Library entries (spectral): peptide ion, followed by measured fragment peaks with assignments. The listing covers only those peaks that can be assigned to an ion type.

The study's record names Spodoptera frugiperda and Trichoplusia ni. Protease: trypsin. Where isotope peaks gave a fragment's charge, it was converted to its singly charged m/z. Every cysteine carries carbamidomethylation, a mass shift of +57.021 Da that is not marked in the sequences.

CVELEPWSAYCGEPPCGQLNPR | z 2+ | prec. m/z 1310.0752
133.04 5 a(1)
136.08 1 Imm-Y
159.09 3 Imm-W
175.12 5 y(1)
215.14 2 internal-EL-CO
225.12 4 internal-EL-H2O
227.10 1 internal-EP
229.12 3 internal-VE
232.11 24 a(2)
243.13 5 internal-EL
256.14 7 internal-PW-CO
260.11 21 b(2)
272.17 21 y(2)
284.14 10 internal-PW
342.20 1 internal-VEL
347.10 1 internal-CGE
361.15 1 a(3)
369.19 3 y(3)-NH3
371.14 2 b(3)-H2O
386.21 7 y(3)
389.15 36 b(3)
442.21 4 internal-PWSA
471.25 1 internal-VELE
474.24 2 a(4)
484.22 2 b(4)-H2O
499.30 3 y(4)
502.23 10 b(4)
540.22 1 internal-PPCGQ
603.28 1 a(5)
605.27 3 internal-PWSAY
613.27 1 b(5)-H2O
627.35 1 y(5)
631.28 5 b(5)
653.31 2 internal-PPCGQL
684.38 5 y(6)
765.31 1 internal-PWSAYC
844.40 1 y(7)
941.46 6 y(8)
1021.49 6 y(9)-NH3
1038.51 100 y(9)
1167.56 3 y(10)
1224.58 12 y(11)
1384.61 13 y(12)
1547.67 14 y(13)
1618.71 9 y(14)
1705.75 5 y(15)
1970.87 1 y(17)-H2O
1988.89 11 y(17)
Confidence: almost certain, 99%

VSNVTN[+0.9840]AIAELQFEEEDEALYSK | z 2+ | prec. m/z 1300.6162
120.08 26 Imm-F
129.10 30 y(1)-H2O
130.09 10 y(1)-NH3
136.08 36 Imm-Y
147.11 23 y(1)
169.10 11 b(2)-H2O
187.11 11 b(2)
216.13 8 y(2)-H2O
234.14 38 y(2)
283.14 36 b(3)-H2O
288.12 16 internal-TN[+0.9840]A
301.15 100 b(3)
314.17 24 internal-IAE
371.19 12 internal-ELQ
372.23 41 a(4)
383.19 12 b(4)-NH3
397.21 47 y(3)
400.22 49 b(4)
402.20 15 internal-SNVT
483.26 14 b(5)-H2O
501.26 13 b(5)
510.29 22 y(4)
581.33 29 y(5)
598.29 7 b(6)-H2O
669.32 6 b(7)-H2O
670.31 9 b(7)-NH3
687.32 16 b(7)
710.37 24 y(6)
825.40 17 y(7)
871.44 16 b(9)
954.44 15 y(8)
1083.48 18 y(9)
1212.53 18 y(10)
1359.60 40 y(11)
1470.64 17 y(12)-NH3
1487.66 9 y(12)
1600.74 17 y(13)
1729.80 11 y(14)
1800.81 37 y(15)
1913.93 15 y(16)
Confidence: highly likely, 95%

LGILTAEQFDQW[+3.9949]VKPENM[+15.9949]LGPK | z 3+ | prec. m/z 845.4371
120.08 18 Imm-F
129.10 34 y(1)-H2O
143.12 21 a(2)
145.10 9 internal-TA-CO
147.11 8 y(1)
155.08 7 internal-GP
171.11 37 b(2)
173.09 17 internal-TA
187.14 10 internal-LT-CO
197.13 14 internal-LT-H2O
199.18 15 internal-IL-CO
201.09 11 internal-AE
215.14 15 internal-LT
226.15 8 y(2)-H2O
227.18 9 internal-IL
240.10 11 internal-EQ-H2O
244.09 13 internal-DQ
244.17 25 y(2)
258.11 17 internal-EQ
268.17 10 internal-LGP
284.20 95 b(3)
301.19 42 y(3)
329.15 13 internal-AEQ
369.29 13 a(4)
385.25 14 internal-GILT
391.16 19 internal-QFD
397.28 5 b(4)
414.27 15 y(4)
430.19 11 internal-TAEQ
434.17 7 internal-DQW[+3.9949]
480.32 5 b(5)-H2O
519.22 5 internal-QFDQ
581.23 7 internal-FDQW[+3.9949]
611.35 8 y(6)-CH4SO
675.36 5 y(6)
787.37 5 y(7)-NH3
837.45 100 y(8)-CH4SO
854.92 6 y(14)²⁺
901.44 100 y(8)
965.54 54 y(9)-CH4SO
974.47 5 y(16)-H2O²⁺
1011.52 8 y(9)-H2O
1029.54 49 y(9)
1064.61 18 y(10)-CH4SO
1128.61 19 y(10)
1254.68 15 y(11)-CH4SO
1318.68 11 y(11)
1382.74 12 y(12)-CH4SO
1429.72 13 y(12)-NH3
1446.74 14 y(12)
1497.77 10 y(13)-CH4SO
1561.77 13 y(13)
1644.84 20 y(14)-CH4SO
1772.90 13 y(15)-CH4SO
1819.87 13 y(15)-NH3
1836.90 12 y(15)
1901.94 19 y(16)-CH4SO
1965.94 12 y(16)
1972.98 26 y(17)-CH4SO
2036.97 26 y(17)
2074.02 36 y(18)-CH4SO
2120.02 6 y(18)-H2O
2138.03 32 y(18)
2187.11 14 y(19)-CH4SO
Confidence: highly likely, 90%

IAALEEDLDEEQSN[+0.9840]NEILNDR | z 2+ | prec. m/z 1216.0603
157.13 25 a(2)
175.12 52 y(1)
185.13 76 b(2)
201.12 4 internal-DL-CO
215.14 10 internal-LE-CO
229.12 3 internal-DL
241.08 6 internal-EE-H2O
243.13 25 internal-LE
245.08 7 internal-ED
256.17 100 b(3)
259.09 9 internal-EE
290.15 18 y(2)
314.17 14 internal-ALE
341.26 17 a(4)
356.11 13 internal-EED-H2O
369.25 10 b(4)
372.18 8 internal-LEE
374.12 12 internal-EED
385.21 29 internal-AALE
404.19 44 y(3)
443.21 6 internal-ALEE
487.20 12 internal-LEED
498.30 6 b(5)
500.24 5 y(4)-NH3
517.27 71 y(4)
627.33 5 b(6)
630.36 38 y(5)
724.35 5 b(7)-H2O
742.36 24 b(7)
759.40 11 y(6)
856.42 5 y(7)-NH3
873.44 36 y(7)
988.47 17 y(8)
1075.50 49 y(9)
1186.54 16 y(10)-NH3
1203.56 37 y(10)
1314.59 10 y(11)-H2O
1332.61 37 y(11)
1443.64 15 b(13)
1461.65 30 y(12)
1558.66 11 b(14)
1576.67 46 y(13)
1689.75 24 y(14)
1787.76 4 y(15)-NH3
1804.79 19 y(15)
1915.80 4 y(16)-H2O
1933.85 7 y(16)
2062.86 8 y(17)
Confidence: almost certain, 98%